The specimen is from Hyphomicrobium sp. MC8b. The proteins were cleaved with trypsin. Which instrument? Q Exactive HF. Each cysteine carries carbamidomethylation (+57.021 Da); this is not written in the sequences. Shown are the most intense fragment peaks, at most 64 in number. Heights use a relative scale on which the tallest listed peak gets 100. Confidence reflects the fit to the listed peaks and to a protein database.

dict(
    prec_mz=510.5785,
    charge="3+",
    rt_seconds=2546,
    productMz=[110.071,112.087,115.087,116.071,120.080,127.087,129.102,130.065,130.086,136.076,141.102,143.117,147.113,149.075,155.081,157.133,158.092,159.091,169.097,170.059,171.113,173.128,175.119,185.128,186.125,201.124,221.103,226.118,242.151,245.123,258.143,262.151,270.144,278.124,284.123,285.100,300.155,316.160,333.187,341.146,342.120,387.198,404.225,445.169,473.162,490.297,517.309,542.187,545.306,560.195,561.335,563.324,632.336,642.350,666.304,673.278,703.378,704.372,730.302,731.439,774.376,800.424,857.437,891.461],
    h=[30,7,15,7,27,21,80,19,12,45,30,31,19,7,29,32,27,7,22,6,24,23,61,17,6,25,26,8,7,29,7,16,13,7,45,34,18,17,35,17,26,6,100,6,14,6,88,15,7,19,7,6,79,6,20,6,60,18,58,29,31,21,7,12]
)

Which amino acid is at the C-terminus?
R, arginine.

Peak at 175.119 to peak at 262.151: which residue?
The gap equals 87.032 and corresponds to serine (S), which has a residue mass of 87.032.

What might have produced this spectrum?
M[Oxidation]HGMSLGPADLAASR - firm

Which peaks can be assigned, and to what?
ion	m/z
immonium H	110.071
immonium R-NH3	112.087
internal GP-CO	127.087
internal PA-CO	141.102
internal LG-CO	143.117
internal GP	155.081
internal LA-CO	157.133
y1-NH3	158.092
internal PA	169.097
internal LG	171.113
internal SL-CO	173.128
y1	175.119
internal LA	185.128
internal SL	201.124
b2-CH4SO	221.103
internal GPA	226.118
y2-NH3	245.123
internal SLG	258.143
y2	262.151
b3-CH4SO	278.124
internal PAD	284.123
b2	285.100
internal ADL	300.155
y3-NH3	316.160
y3	333.187
internal GPAD	341.146
b3	342.120
y4-NH3	387.198
y4	404.225
a4	445.169
b4	473.162
y5	517.309
b5-H2O	542.187
b5	560.195
y6	632.336
b7-CH4SO	666.304
b6	673.278
y7	703.378
b7	730.302
y8	800.424